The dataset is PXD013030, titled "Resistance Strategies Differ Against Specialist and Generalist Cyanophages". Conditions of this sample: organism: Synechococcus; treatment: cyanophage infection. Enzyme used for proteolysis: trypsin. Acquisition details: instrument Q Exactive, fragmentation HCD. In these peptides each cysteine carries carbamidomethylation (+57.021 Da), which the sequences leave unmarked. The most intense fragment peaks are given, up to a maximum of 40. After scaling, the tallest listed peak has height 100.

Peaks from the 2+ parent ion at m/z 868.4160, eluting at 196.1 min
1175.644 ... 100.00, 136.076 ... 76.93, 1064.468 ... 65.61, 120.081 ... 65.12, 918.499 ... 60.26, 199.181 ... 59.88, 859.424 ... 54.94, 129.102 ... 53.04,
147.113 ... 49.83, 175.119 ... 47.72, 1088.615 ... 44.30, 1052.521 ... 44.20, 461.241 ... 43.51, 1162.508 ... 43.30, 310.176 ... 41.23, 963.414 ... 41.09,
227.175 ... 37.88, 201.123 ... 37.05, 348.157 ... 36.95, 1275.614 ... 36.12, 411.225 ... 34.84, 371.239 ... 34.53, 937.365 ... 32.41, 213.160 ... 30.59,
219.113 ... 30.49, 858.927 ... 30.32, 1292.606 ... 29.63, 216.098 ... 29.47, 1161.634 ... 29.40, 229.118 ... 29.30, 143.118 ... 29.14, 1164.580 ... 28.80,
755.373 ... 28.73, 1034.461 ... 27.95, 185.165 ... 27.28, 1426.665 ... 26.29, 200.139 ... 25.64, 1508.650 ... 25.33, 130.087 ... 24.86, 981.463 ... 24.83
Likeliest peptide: FAELIQAADNVMTYK + a sodium ion in place of a proton (+21.982 Da) (site open)
ID confidence: 90%
Explained peaks: F immonium 120.081; y1-H2O 129.102; y1-NH3 130.087; Y immonium 136.076; y1 147.113; internal-LI-CO 199.181; b2 219.113; internal-LI 227.175; y2 310.176; b3 348.157; y3 411.225; b4 461.241; y6 755.373; precursor-H2O++ 859.424; y8 963.414; b9 981.463; y9 1034.461; y10 1162.508; y11 1275.614; b13 1426.665